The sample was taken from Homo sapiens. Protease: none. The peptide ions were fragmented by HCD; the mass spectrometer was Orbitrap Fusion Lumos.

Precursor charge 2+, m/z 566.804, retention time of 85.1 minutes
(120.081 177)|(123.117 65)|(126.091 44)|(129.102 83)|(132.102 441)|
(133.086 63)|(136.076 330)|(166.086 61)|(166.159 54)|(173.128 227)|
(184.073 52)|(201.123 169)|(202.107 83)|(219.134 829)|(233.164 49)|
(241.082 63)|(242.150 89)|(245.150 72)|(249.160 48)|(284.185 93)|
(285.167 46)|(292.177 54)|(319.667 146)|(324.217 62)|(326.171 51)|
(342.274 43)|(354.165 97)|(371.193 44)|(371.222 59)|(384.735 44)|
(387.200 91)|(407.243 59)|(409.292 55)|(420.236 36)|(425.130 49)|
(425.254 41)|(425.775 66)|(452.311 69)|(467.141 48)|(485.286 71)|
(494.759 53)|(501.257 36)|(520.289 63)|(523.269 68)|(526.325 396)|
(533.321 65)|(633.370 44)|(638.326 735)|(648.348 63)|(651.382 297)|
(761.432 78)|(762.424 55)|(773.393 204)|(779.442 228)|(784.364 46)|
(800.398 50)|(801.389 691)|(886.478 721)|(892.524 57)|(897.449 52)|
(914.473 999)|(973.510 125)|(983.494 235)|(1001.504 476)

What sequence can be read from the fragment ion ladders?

The precursor, m/z 566.804 with charge state 2+, has neutral mass 1131.593 Da.

y ladder from the C-terminus, baseline water + proton = 19.018:
y1 132.102: +113.084 = L/I
y2 219.134: +87.032 = S
y 651.382: +432.248 = residues not identified by this step
y 779.442: +128.060 = Q
y 892.524: +113.082 = L/I
Step from the last y ion to MH+: 240.08 = a gap that fits C + H (order open)

The b series goes from the N-terminus, and its starting value is a proton (1.007):
b2 241.082: +240.075 = a gap that fits C + H (order open)
b3 354.165: +113.083 = L/I
b5 638.326: +284.161 = a gap that fits Q + R (order open)
b6 801.389: +163.063 = Y
b7 914.473: +113.084 = L/I
b8 1001.504: +87.031 = S
Subtract the last b ion from the whole peptide (MH+, less water): 113.09 = L/I

b 638.326 plus y 651.382 differs from the neutral mass plus two protons by 156.10 = R

Combined: <gap 240.075>LQRYLSL. These steps give only the mass of each gap. Any L could be I.

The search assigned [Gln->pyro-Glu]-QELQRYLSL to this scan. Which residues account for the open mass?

240.075 = [Gln->pyro-Glu]-QE (calculated 240.075)
Total: 1131.592 Da calculated, 1131.593 Da from the precursor.

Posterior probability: 99%
Interpreted peaks:
  132.102 y1
  136.076 imm Y
  201.123 y2-H2O
  219.134 y2
  241.082 b2
  242.150 internal-LQ
  285.167 internal-QR
  319.667 b5 2+
  326.171 a3
  354.165 b3
  371.193 internal-ELQ
  501.257 b8 2+
  520.289 internal-RYLS
  633.370 y5-H2O
  638.326 b5
  651.382 y5
  761.432 y6-H2O
  773.393 a6
  779.442 y6
  784.364 b6-NH3
  801.389 b6
  886.478 a7
  892.524 y7
  897.449 b7-NH3
  914.473 b7
  973.510 a8
  983.494 b8-H2O
  1001.504 b8